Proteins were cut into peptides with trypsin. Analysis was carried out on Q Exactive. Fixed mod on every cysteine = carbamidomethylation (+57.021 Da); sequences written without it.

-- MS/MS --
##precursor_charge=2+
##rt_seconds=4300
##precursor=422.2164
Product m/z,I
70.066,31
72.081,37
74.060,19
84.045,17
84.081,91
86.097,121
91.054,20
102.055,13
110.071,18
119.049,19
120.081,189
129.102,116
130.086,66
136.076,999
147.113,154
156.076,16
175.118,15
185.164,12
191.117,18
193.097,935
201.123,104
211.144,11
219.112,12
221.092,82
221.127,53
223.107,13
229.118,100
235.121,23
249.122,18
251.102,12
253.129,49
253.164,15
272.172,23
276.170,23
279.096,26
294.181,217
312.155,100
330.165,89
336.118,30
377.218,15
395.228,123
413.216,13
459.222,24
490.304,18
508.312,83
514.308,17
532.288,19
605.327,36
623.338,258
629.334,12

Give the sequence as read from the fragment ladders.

The precursor appears at m/z 422.2164 with charge 2+; its neutral mass is 842.418 Da.

Take water plus a proton (19.018) as the start and read the y series from the C-terminus:
y1 147.113: +128.095 = K
y2 294.181: +147.068 = F
y3 395.228: +101.047 = T
y4 508.312: +113.084 = L/I
y5 623.338: +115.026 = D
Last y ion to whole peptide (MH+): 220.09 = a gap that could be G + Y

b ions, from the N-terminus, starting at a proton (1.007):
b2 221.092: +220.085 = a gap that could be G + Y
b3 336.118: +115.026 = D

These singly charged ions give only part of the sequence: {220.085}DLTFK. L stands for leucine or isoleucine, which have the same mass.

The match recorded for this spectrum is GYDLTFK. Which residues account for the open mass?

The gap of 220.085 is GY, calculated 220.085.
Calculated mass 842.417 Da; observed 842.418 Da.

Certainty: confident
Fragment annotation:
74.060  imm(T)
84.081  imm(K-NH3)
86.097  imm(L/I)
120.081  imm(F)
129.102  y1-H2O
130.086  y1-NH3
136.076  imm(Y)
147.113  y1
193.097  a2
201.123  int(DL-CO)
221.092  b2
221.127  int(TF-CO)
229.118  int(DL)
249.122  int(TF)
251.102  int(YD-CO)
276.170  y2-H2O
279.096  int(YD)
294.181  y2
312.155  int(DLT-H2O)
330.165  int(DLT)
336.118  b3
377.218  y3-H2O
395.228  y3
490.304  y4-H2O
508.312  y4
605.327  y5-H2O
623.338  y5